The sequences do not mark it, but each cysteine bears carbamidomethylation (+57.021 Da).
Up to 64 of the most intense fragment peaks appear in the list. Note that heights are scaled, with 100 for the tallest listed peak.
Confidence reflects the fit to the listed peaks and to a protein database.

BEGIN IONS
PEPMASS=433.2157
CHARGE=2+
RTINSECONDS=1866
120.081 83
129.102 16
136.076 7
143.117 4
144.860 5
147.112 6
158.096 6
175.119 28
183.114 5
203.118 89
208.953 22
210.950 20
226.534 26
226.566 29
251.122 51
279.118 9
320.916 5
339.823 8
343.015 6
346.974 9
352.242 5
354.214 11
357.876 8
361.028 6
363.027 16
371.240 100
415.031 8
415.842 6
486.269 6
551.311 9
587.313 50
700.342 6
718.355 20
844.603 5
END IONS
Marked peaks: 175.119 y1 +R, 371.240 y3 +PV, 486.269 y4 +D, 587.313 y5 +T, 718.355 y6 +M, 279.118 b2 +FM, 158.096 y1-NH3, 354.214 y3-NH3, 700.342 y6-H2O, 251.122 a2, 120.081 immonium F
Sequence: FMTDPVR
Confidence in the match: 0.99
Molecular formula: C38H60N10O11S | Calculated monoisotopic mass: 864.4164 Da | Precursor mass error: +0.5 ppm | Cleavages seen: 5 of 6 | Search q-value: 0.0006

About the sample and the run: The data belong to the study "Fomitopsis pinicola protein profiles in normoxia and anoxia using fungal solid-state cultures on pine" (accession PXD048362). The sample comes from Fomitopsis pinicola. Digestion protease: trypsin. The experiment used Orbitrap Exploris 480 as its mass spectrometer.